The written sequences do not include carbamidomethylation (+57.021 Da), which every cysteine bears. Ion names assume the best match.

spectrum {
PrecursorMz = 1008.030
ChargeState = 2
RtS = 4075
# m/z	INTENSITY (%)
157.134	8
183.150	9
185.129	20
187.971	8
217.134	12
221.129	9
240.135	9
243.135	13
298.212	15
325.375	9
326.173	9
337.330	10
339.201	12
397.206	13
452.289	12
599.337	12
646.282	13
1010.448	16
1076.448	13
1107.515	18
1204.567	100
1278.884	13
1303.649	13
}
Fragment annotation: 157.134: a2 | 185.129: b2 | 243.135: int IE | 298.212: b3 | 1010.448: y8 | 1107.515: y9 | 1204.567: y10 | 1303.649: y11
Candidate sequences: {"LAIIETAVPPGYEQWAEK": "90%"}
PTMs: none; Elemental formula: C94H143N21O28; Explained intensity: 56%; Neutral mass: 2014.045 Da

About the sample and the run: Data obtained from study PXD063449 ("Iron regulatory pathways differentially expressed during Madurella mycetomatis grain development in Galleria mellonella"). Sampled organism(s): Madurella mycetomatis. The sample: strain: MM55; material: mycelia; treatment: iron limitation; time: 7 days; medium: iron-deplete yeast nitrogen base with glucose and glutamine, pH 6.5; extract: SDS lysate, FASP tryptic digest. Peptides were generated by digestion with trypsin. The mass spectrometer used was Q Exactive, with HCD as the fragmentation method.